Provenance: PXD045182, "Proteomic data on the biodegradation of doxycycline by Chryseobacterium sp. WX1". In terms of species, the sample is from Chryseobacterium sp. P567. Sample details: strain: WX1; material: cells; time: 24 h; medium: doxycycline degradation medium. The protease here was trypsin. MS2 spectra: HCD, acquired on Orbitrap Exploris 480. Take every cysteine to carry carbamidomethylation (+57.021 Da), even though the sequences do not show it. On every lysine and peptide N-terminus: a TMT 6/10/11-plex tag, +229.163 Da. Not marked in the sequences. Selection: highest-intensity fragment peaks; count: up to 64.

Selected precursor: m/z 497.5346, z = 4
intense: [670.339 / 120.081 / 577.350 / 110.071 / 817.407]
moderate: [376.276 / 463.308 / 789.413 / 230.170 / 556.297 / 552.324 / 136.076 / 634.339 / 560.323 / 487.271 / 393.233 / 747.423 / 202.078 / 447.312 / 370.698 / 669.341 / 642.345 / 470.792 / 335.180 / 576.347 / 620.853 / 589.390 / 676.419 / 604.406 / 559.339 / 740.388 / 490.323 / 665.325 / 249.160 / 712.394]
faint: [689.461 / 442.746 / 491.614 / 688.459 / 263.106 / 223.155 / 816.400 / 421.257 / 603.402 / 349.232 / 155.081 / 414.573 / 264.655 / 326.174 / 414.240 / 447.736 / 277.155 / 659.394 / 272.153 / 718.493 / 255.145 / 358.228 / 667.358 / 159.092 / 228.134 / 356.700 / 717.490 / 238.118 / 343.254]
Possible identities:
* QEFLHYVGSHAKL, highly likely
Mods: only the fixed ones | Calculated monoisotopic mass: 1986.1093 Da | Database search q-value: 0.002 | Observed mass: 1986.109 Da | Peptide ends: one end was not made by the enzyme
Ion assignments:
* 110.07 = H immonium
* 120.08 = F immonium
* 136.08 = Y immonium
* 230.17 = tag ion
* 349.23 = y4²⁺
* 358.23 = b1
* 414.24 = y9³⁺
* 414.57 = y9³⁺ M+1
* 421.26 = y6²⁺
* 442.75 = b5²⁺
* 470.79 = y7²⁺
* 487.27 = b2
* 552.32 = y8²⁺
* 620.85 = y9²⁺
* 634.34 = b3
* 747.42 = b4